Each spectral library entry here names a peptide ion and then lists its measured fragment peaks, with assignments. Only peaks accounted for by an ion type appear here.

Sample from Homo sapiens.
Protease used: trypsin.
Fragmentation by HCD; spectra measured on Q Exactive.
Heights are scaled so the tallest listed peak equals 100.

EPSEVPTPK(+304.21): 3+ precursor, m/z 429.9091
> pk 102.055 29 [a1]
> pk 185.092 6 [internal-PS]
> pk 189.087 14 [internal-SE-28]
> pk 199.072 14 [internal-SE-18]
> pk 199.108 13 [a2]
> pk 209.092 44 [b2-18]
> pk 217.082 61 [internal-SE]
> pk 274.690 45 [y2(2+)]
> pk 296.124 22 [b3-18]
> pk 305.214 19 [cleaved tag]
> pk 314.135 13 [b3]
> pk 316.150 8 [internal-SEV]
> pk 425.167 22 [b4-18]
> pk 443.178 10 [b4]
> pk 451.320 100 [y1]
> pk 514.252 7 [a5]
> pk 542.247 10 [b5]
> pk 548.373 68 [y2]
How sure: secure, 99%

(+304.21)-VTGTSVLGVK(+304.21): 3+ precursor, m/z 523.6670
> pk 171.113 6 [internal-LG]
> pk 305.214 14 [cleaved tag]
> pk 376.288 11 [a1]
> pk 404.283 55 [b1]
> pk 451.320 100 [y1]
> pk 487.320 5 [b2-18]
> pk 505.330 23 [b2]
> pk 550.388 25 [y2]
> pk 562.352 24 [b3]
> pk 607.409 84 [y3]
> pk 635.404 4 [a4]
> pk 645.389 19 [b4-18]
> pk 663.399 29 [b4]
> pk 720.493 17 [y4]
> pk 722.437 11 [a5]
> pk 732.420 88 [b5-18]
> pk 750.431 76 [b5]
> pk 821.504 10 [a6]
> pk 831.489 16 [b6-18]
> pk 849.499 26 [b6]
How sure: secure, 99%